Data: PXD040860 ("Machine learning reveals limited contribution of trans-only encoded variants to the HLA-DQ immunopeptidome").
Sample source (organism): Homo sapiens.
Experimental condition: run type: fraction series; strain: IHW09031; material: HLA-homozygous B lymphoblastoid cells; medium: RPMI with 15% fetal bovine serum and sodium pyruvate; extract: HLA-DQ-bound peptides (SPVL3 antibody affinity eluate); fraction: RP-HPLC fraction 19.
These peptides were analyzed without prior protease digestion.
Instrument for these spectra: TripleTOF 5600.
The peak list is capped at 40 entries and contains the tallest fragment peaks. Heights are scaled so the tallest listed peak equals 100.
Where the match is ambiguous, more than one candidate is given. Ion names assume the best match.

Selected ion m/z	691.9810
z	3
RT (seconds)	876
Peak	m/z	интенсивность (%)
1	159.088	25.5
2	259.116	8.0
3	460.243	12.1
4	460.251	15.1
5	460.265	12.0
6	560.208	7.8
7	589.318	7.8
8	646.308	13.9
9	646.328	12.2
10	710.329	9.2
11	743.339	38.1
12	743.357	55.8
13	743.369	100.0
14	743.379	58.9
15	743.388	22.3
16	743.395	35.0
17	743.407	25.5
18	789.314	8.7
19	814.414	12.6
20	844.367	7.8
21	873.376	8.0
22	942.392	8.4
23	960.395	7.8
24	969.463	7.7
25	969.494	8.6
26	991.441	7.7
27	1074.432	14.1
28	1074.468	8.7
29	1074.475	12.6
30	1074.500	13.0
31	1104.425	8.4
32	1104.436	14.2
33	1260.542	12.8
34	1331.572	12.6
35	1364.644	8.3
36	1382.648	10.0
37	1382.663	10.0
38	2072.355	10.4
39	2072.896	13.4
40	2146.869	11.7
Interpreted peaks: 460.25 y4 | 646.31 y6 | 710.33 b7 | 743.34 b14^2 | 743.37 y7 | 814.41 y8 | 873.38 b8 | 942.39 b9-H2O | 960.40 b9 | 1074.43 b10 | 1260.54 b11 | 1331.57 b12 | 1364.64 y12
Top candidate: VDGSHVDYSNWAPGEPTSR (prob. 99%)
Modified residues: none
Formula: C89H128N26O32
Theoretical neutral mass: 2072.9188 Da
Precursor mass error: +1.1 ppm
Matched intensity: 37%
Cleavages seen: 9 of 18
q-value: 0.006
Order taken from the database: V1-D7, P16-R19